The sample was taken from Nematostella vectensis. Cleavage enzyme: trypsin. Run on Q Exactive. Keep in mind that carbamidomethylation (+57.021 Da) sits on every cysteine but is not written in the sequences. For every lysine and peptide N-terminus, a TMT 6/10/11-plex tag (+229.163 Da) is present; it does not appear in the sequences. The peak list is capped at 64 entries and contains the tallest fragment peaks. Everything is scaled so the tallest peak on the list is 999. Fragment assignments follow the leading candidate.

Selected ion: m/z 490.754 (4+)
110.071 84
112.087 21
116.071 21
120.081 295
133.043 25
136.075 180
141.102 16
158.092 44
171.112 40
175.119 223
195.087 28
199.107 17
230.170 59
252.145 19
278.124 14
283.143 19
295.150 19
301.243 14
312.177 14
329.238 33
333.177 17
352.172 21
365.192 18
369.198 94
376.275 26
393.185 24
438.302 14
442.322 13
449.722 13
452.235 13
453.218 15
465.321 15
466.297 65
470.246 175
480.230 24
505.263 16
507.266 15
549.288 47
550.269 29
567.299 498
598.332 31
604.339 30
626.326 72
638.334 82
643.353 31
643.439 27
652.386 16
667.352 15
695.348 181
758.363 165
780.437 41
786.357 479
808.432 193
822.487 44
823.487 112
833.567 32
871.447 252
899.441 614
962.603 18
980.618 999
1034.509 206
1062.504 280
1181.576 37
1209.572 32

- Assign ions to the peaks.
  175.119 = y1; 312.177 = y2; 369.198 = y3; 470.246 = y4; 567.299 = y5; 638.334 = y6; 329.238 = b1; 466.297 = b2; 626.326 = b3; 786.357 = b4; 899.441 = b5; 1062.504 = b6; 1209.572 = b7; 158.092 = y1-17; 295.150 = y2-17; 352.172 = y3-17; 452.235 = y4-18; 453.218 = y4-17; 549.288 = y5-18; 550.269 = y5-17; 301.243 = a1; 438.302 = a2; 598.332 = a3; 758.363 = a4; 871.447 = a5; 1034.509 = a6; 1181.576 = a7; 171.112 = int(PT-28); 195.087 = int(GH); 199.107 = int(PT); 393.185 = int(PTGH); 110.071 = immonium H; 112.087 = immonium R-17; 120.081 = immonium F; 133.043 = immonium C(cam); 136.075 = immonium Y; 230.170 = intact tag

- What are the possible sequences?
  VHCCLYFIAPTGHR
Probability: 99%

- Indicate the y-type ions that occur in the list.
  y1, y2, y3, y4, y5 and y6.

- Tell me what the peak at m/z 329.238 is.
  Peak at m/z 329.238, assigned b1: the first residue (V), charge 1+.

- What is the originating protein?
  Septin-type G domain-containing protein (NEMVEDRAFT_v1g34627, A7RKG1), residues 131 to 144 (not unique: other genes encoding it, 1).